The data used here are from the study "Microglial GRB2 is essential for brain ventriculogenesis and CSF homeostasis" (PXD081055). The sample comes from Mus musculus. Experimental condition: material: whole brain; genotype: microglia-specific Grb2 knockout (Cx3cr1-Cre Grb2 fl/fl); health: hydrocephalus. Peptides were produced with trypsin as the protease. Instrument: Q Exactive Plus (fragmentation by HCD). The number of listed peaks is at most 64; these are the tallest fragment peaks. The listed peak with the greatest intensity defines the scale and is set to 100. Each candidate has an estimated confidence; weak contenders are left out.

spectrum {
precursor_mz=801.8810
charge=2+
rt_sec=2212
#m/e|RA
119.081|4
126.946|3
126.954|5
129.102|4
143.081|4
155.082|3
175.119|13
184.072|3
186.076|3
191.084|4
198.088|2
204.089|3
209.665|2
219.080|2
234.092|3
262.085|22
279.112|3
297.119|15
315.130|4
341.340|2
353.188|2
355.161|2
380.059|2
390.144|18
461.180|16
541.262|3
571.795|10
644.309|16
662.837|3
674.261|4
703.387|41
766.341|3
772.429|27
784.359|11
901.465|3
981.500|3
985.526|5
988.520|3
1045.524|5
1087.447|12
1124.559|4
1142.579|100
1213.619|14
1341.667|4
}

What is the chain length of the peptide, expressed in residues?
Peptide length = 16 residues.

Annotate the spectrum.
{"y1 +R": 175.119, "y8": 772.429, "y9 +E": 901.465, "y11 +GS": 1045.524, "y12 +P": 1142.579, "y12(2+)": 571.795, "y13 +A": 1213.619, "y14 +Q": 1341.667, "b2 +TC(cam)": 262.085, "b3 +Q": 390.144, "b4 +A": 461.180, "y12-H2O": 1124.559, "a2": 234.092, "int(AA)": 143.081, "int(PG)": 155.082}

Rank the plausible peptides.
1. TC(cam)QAPGSEPTGAASLR	0.99

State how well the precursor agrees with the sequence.
Against the calculated m/z of 801.8807, the error is +0.4 ppm.

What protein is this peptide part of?
Fanconi anemia core complex-associated protein 100 (Faap100, A2ACJ2), residues 680 to 695.

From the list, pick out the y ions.
y1, y8, y9, y11, y12, y13 and y14.

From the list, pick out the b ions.
b2, b3 and b4.